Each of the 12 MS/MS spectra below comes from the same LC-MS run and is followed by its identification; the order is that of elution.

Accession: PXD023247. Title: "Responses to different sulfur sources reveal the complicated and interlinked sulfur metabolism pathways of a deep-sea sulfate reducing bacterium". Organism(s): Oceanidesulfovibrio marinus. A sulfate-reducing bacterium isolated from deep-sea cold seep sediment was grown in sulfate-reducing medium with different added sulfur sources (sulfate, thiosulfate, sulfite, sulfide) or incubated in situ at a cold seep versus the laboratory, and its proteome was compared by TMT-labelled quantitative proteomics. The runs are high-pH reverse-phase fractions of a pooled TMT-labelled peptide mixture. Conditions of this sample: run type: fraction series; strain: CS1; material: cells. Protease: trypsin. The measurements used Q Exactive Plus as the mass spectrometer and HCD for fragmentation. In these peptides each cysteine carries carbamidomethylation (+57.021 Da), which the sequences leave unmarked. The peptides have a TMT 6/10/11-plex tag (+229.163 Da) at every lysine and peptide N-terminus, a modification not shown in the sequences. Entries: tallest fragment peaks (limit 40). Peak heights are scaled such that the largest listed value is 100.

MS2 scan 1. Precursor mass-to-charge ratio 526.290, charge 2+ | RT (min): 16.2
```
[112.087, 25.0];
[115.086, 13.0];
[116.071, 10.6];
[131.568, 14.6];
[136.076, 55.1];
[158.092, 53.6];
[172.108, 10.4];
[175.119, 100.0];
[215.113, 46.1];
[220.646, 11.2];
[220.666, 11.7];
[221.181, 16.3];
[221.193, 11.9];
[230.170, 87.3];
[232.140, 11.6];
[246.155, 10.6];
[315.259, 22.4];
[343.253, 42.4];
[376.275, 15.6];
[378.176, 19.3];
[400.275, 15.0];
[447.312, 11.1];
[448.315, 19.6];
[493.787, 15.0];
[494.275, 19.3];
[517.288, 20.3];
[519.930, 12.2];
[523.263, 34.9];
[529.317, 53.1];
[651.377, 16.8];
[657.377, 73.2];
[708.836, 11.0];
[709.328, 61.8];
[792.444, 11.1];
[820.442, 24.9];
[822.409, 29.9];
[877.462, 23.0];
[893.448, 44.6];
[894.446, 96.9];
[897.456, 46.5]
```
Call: LGEQYGR
Est. probability: 99%
Could also be: -
Formula: C43[13C]4H75N12[15N]O14
Neutral mass: 1050.565 Da
Identified fragments:
- 112.087: Imm-R-NH3
- 136.076: Imm-Y
- 158.092: y(1)-NH3
- 175.119: y(1)
- 215.113: y(2)-NH3
- 230.170: whole tag
- 232.140: y(2)
- 315.259: a(1)
- 343.253: b(1)
- 378.176: y(3)-NH3
- 400.275: b(2)
- 517.288: prec-H2O++
- 523.263: y(4)
- 529.317: b(3)
- 657.377: b(4)
- 709.328: y(6)
- 792.444: a(5)
- 820.442: b(5)
- 877.462: b(6)

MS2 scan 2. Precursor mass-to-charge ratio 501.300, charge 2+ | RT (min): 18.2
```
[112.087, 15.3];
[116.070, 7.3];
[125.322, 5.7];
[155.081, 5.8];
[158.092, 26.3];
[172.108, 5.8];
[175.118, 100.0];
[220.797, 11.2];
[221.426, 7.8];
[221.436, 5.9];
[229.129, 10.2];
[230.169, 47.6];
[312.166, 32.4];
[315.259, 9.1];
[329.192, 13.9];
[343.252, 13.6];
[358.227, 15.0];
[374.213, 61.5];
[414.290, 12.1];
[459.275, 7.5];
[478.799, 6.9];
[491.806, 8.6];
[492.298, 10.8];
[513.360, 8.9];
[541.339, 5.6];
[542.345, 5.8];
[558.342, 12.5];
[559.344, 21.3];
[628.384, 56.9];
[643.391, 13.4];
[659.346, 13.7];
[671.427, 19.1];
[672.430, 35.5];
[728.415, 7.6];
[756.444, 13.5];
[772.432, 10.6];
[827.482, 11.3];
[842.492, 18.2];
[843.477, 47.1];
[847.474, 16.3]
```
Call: LAVDQAR
Est. probability: 99%
Could also be: -
Formula: C40[13C]4H77N12[15N]O13
Species: Oceanidesulfovibrio marinus
Neutral mass: 1000.585 Da
Identified fragments:
- 112.087: Imm-R-NH3
- 158.092: y(1)-NH3
- 175.118: y(1)
- 229.129: y(2)-NH3
- 230.169: whole tag
- 315.259: a(1)
- 343.252: b(1)
- 374.213: y(3)
- 414.290: b(2)
- 492.298: prec-H2O++
- 513.360: b(3)
- 628.384: b(4)
- 659.346: y(6)
- 756.444: b(5)
- 827.482: b(6)

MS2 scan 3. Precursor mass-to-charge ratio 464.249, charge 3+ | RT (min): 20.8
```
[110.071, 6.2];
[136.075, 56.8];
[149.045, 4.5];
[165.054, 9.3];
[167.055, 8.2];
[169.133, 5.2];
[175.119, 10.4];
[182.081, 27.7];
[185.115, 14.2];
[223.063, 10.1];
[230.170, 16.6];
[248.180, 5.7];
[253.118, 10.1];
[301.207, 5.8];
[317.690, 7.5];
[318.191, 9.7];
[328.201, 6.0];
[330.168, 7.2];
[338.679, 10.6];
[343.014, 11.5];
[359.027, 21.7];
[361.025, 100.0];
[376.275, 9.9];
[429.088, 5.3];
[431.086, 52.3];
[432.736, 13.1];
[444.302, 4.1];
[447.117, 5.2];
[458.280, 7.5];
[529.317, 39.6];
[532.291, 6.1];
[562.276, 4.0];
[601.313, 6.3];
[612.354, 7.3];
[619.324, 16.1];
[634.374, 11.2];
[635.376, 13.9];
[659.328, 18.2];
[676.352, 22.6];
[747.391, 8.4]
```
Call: STNSLPAVCGR
Est. probability: 90%
Could also be: -
Formula: C54[13C]4H100N17[15N]O19S
Species: Oceanidesulfovibrio marinus
Neutral mass: 1389.725 Da
Identified fragments:
- 175.119: y(1)
- 230.170: whole tag
- 330.168: y(6)++
- 532.291: b(3)
- 562.276: y(5)
- 601.313: b(4)-H2O
- 619.324: b(4)
- 659.328: y(6)

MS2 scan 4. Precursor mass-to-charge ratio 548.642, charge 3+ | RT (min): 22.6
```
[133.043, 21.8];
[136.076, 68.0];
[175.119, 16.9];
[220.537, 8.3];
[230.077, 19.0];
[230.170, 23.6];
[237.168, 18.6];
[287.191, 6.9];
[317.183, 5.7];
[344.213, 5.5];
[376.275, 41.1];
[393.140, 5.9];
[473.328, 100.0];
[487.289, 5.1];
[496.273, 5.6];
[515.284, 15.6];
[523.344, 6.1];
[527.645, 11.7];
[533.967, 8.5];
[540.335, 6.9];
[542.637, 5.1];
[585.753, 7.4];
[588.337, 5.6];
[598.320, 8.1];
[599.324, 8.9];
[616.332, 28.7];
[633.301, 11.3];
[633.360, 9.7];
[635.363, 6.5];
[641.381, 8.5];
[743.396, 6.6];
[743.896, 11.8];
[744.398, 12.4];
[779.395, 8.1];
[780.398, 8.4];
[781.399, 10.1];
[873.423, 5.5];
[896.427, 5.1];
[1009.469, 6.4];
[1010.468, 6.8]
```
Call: GGPVTITRPEMTR
Est. probability: 90%
Could also be: -
Formula: C67[13C]4H123N20[15N]O21S
Neutral mass: 1642.904 Da
Identified fragments:
- 175.119: y(1)
- 230.170: whole tag
- 287.191: b(1)
- 344.213: b(2)
- 540.335: b(4)
- 542.637: prec-H2O+++
- 633.301: y(5)
- 641.381: b(5)
- 873.423: y(7)-NH3

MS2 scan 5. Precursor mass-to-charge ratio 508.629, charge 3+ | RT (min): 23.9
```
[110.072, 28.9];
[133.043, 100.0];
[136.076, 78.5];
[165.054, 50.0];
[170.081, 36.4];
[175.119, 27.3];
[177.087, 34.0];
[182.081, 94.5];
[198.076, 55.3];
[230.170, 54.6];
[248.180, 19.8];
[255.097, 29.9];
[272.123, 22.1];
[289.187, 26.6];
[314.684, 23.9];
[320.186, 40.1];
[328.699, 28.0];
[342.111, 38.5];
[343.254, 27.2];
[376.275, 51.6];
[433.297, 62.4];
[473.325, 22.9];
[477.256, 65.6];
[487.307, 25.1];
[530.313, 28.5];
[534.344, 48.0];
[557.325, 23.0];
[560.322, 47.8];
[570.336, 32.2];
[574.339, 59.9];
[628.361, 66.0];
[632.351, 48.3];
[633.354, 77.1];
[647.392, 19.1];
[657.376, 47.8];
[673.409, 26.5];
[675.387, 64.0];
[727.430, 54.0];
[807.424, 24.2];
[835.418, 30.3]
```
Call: GSVSITSETGK
Est. probability: 90%
Could also be: -
Formula: C59[13C]8H116N14[15N]2O23
Species: Oceanidesulfovibrio marinus
Neutral mass: 1522.865 Da
Identified fragments:
- 230.170: whole tag
- 376.275: y(1)
- 433.297: y(2)
- 534.344: y(3)
- 560.322: b(4)
- 673.409: b(5)

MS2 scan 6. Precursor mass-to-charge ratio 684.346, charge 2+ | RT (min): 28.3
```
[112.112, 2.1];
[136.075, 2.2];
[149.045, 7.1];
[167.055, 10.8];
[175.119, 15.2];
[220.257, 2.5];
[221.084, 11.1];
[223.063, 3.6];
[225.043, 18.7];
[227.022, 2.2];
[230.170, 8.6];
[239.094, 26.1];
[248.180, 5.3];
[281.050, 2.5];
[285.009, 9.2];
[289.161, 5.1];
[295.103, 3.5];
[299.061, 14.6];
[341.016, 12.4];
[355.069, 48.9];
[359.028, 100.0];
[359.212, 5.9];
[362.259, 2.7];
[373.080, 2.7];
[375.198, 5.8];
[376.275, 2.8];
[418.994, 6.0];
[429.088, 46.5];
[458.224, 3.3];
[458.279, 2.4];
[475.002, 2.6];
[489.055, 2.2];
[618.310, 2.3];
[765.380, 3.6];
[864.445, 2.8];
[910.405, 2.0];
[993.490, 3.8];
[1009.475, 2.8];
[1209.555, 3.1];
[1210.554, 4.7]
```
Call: EVCFVEAER
Est. probability: 90%
Could also be: -
Formula: C56[13C]4H95N14[15N]O19S
Species: Oceanidesulfovibrio marinus
Neutral mass: 1366.677 Da
Identified fragments:
- 175.119: y(1)
- 230.170: whole tag
- 359.212: b(1)
- 375.198: y(3)
- 458.279: b(2)
- 618.310: b(3)
- 765.380: b(4)
- 864.445: b(5)
- 910.405: y(7)
- 993.490: b(6)
- 1009.475: y(8)

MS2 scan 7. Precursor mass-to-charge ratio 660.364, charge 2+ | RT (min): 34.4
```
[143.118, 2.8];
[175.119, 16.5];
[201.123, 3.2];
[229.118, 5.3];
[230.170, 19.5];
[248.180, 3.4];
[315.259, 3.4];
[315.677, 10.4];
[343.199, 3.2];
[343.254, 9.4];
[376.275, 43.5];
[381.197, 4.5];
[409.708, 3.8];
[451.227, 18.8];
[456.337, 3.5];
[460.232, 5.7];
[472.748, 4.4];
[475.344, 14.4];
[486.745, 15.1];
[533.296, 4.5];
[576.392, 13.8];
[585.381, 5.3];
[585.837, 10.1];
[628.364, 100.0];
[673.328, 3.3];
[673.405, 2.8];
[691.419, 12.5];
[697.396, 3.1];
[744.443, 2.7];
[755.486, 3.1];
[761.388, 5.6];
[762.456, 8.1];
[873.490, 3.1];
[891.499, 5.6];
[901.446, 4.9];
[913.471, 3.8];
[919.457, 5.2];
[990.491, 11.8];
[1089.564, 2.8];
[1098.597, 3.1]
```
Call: LIELGM[+15.9949]QDR
Est. probability: 90%
Could also be: -
Formula: C53[13C]4H99N14[15N]O18S
Species: Oceanidesulfovibrio marinus
Neutral mass: 1318.713 Da
Identified fragments:
- 175.119: y(1)
- 230.170: whole tag
- 315.259: a(1)
- 343.254: b(1)
- 456.337: b(2)
- 585.381: b(3)
- 628.364: prec-CH4SO++
- 755.486: b(5)
- 913.471: y(8)-CH4SO

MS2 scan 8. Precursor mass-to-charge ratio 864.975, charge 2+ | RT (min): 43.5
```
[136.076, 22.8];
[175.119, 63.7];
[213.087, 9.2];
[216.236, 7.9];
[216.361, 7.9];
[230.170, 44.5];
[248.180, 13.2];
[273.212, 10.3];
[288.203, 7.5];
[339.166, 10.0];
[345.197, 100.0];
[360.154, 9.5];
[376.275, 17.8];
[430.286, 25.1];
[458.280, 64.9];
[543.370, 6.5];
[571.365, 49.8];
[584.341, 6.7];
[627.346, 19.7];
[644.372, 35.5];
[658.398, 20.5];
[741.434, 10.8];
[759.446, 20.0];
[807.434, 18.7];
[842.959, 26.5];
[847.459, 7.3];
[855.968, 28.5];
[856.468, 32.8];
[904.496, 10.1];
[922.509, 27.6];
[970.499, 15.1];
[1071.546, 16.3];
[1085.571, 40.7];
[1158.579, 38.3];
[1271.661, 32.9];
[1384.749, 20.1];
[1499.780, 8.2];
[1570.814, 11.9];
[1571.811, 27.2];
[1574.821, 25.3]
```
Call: DILSTYYPGTTLR
Est. probability: 99%
Could also be: -
Formula: C76[13C]4H126N17[15N]O24
Neutral mass: 1727.935 Da
Identified fragments:
- 136.076: Imm-Y
- 175.119: y(1)
- 230.170: whole tag
- 288.203: y(2)
- 345.197: b(1)
- 430.286: a(2)
- 458.280: b(2)
- 543.370: a(3)
- 571.365: b(3)
- 627.346: y(6)-NH3
- 644.372: y(6)
- 658.398: b(4)
- 741.434: b(5)-H2O
- 759.446: b(5)
- 807.434: y(7)
- 855.968: prec-H2O++
- 856.468: prec-H2O++ iso1
- 904.496: b(6)-H2O
- 922.509: b(6)
- 970.499: y(8)
- 1071.546: y(9)
- 1085.571: b(7)
- 1158.579: y(10)
- 1271.661: y(11)
- 1384.749: y(12)

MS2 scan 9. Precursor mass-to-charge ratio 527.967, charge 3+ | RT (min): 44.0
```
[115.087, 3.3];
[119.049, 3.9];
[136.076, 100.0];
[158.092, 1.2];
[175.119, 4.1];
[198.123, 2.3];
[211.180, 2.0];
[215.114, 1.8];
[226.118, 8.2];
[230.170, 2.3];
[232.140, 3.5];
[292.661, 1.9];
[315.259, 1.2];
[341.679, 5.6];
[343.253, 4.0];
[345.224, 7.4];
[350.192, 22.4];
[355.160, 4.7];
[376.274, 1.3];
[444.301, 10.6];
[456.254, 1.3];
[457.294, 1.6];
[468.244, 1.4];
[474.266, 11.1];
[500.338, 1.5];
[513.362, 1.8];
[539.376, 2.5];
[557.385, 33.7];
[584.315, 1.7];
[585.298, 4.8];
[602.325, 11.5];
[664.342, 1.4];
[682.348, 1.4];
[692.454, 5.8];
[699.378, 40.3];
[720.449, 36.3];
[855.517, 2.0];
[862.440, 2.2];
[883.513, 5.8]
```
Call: LTLYYPQEIGR
Est. probability: 99%
Could also be: -
Formula: C71[13C]4H117N16[15N]O20
Species: Oceanidesulfovibrio marinus
Neutral mass: 1580.879 Da
Identified fragments:
- 136.076: Imm-Y
- 158.092: y(1)-NH3
- 175.119: y(1)
- 198.123: int. PQ-CO
- 215.114: y(2)-NH3
- 226.118: int. PQ
- 230.170: whole tag
- 232.140: y(2)
- 292.661: y(5)-H2O++
- 315.259: a(1)
- 341.679: y(6)-NH3++
- 343.253: b(1)
- 345.224: y(3)
- 350.192: y(6)++
- 355.160: int. PQE
- 444.301: b(2)
- 456.254: y(4)-H2O
- 468.244: int. PQEI
- 474.266: y(4)
- 539.376: b(3)-H2O
- 557.385: b(3)
- 584.315: y(5)-H2O
- 585.298: y(5)-NH3
- 602.325: y(5)
- 682.348: y(6)-NH3
- 692.454: a(4)
- 699.378: y(6)
- 720.449: b(4)
- 855.517: a(5)
- 862.440: y(7)
- 883.513: b(5)

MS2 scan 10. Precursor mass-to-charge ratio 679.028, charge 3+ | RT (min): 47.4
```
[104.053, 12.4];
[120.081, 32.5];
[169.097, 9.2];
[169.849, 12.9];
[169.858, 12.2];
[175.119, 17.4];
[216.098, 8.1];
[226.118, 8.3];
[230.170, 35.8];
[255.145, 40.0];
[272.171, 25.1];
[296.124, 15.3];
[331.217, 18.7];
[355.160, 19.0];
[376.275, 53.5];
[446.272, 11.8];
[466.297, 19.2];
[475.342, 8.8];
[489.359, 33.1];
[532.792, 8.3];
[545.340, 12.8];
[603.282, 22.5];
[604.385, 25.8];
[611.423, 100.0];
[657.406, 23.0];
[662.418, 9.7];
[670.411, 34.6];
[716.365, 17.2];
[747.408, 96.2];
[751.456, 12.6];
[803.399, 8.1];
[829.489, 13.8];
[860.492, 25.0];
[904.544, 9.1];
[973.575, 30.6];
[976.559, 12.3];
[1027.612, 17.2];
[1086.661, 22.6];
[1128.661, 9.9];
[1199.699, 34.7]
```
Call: DEEISQQFGNLVTLGR
Est. probability: 99%
Could also be: -
Formula: C85[13C]4H144N23[15N]O30
Neutral mass: 2034.062 Da
Identified fragments:
- 120.081: Imm-F
- 175.119: y(1)
- 230.170: whole tag
- 446.272: y(4)
- 545.340: y(5)
- 603.282: b(3)
- 716.365: b(4)
- 803.399: b(5)
- 829.489: y(8)
- 976.559: y(9)
Probable second peptide in the scan: TTSLDILLPR (2+, m/z 679.42): y(2) 272.171, y(5) 611.423, b(5) 747.408, b(6) 860.492, b(7) 973.575, y(9) 1027.612, b(8) 1086.661

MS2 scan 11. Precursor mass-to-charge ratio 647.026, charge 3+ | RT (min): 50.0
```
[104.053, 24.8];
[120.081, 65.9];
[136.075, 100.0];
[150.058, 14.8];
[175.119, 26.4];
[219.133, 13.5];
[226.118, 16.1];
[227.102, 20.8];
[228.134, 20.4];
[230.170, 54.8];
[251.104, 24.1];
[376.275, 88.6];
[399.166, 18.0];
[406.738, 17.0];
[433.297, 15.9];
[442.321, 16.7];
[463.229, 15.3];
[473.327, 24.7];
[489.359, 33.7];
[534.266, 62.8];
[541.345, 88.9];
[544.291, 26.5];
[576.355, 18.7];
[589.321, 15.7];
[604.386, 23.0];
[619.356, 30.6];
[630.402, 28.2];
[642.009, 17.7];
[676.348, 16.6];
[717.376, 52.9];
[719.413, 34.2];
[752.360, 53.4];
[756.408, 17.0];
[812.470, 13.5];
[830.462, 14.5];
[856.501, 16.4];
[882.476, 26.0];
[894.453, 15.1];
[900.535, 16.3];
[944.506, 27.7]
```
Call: VMEQLNLYDDLK
Est. probability: 99%
Could also be: -
Formula: C81[13C]8H145N17[15N]2O26S
Neutral mass: 1938.056 Da
Identified fragments:
- 104.053: Imm-M
- 136.075: Imm-Y
- 230.170: whole tag
- 376.275: y(1)
- 489.359: y(2)
- 589.321: b(3)
- 604.386: y(3)
- 717.376: b(4)
- 719.413: y(4)
- 830.462: b(5)
- 882.476: y(5)
- 944.506: b(6)

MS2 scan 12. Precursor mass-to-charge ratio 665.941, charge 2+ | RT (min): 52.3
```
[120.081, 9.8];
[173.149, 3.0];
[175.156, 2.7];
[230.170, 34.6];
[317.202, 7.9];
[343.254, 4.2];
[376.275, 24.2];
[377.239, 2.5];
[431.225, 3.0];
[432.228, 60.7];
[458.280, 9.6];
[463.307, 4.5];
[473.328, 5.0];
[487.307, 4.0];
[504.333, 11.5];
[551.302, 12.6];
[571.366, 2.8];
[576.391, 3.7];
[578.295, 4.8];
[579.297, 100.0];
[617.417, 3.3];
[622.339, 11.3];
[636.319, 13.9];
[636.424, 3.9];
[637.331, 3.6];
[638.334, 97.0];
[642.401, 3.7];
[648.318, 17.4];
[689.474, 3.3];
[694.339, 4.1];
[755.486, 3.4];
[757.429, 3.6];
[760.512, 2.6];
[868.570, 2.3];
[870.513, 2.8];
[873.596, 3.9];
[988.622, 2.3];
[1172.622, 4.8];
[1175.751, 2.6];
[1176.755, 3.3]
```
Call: LDLALLSK
Est. probability: 90%
Could also be: -
Formula: C56[13C]8H113N11[15N]2O16
Species: Oceanidesulfovibrio marinus
Neutral mass: 1329.867 Da
Identified fragments:
- 230.170: whole tag
- 343.254: b(1)
- 376.275: y(1)
- 458.280: b(2)
- 463.307: y(2)
- 571.366: b(3)
- 576.391: y(3)
- 642.401: b(4)
- 689.474: y(4)
- 755.486: b(5)
- 760.512: y(5)
- 868.570: b(6)
- 873.596: y(6)
- 988.622: y(7)